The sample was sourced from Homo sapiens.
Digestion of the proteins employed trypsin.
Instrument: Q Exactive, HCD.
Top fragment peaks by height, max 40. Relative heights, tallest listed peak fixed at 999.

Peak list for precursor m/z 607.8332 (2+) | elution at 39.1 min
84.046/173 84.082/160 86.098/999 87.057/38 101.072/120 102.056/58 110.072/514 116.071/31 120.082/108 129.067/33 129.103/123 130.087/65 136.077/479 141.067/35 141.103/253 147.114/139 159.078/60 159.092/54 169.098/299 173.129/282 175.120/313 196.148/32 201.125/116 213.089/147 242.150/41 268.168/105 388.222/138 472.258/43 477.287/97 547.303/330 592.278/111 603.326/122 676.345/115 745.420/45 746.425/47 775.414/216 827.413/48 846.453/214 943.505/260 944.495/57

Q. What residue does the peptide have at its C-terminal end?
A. That is arginine (R).

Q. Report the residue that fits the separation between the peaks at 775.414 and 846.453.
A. The peaks are 71.039 apart, matching alanine (A) with residue mass 71.037.

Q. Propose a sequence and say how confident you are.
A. {"GTLPAVEPFQR": "firm"}

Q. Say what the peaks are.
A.
  84.046 E-H2O immonium
  86.098 L/I immonium
  101.072 Q immonium
  102.056 E immonium
  120.082 F immonium
  141.067 b(2)-H2O
  141.103 internal-PA-CO
  159.078 b(2)
  169.098 internal-PA
  175.120 y(1)
  268.168 internal-PAV
  472.258 y(8)^2
  547.303 y(4)
  676.345 y(5)
  775.414 y(6)
  846.453 y(7)
  943.505 y(8)

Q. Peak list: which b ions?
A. b2.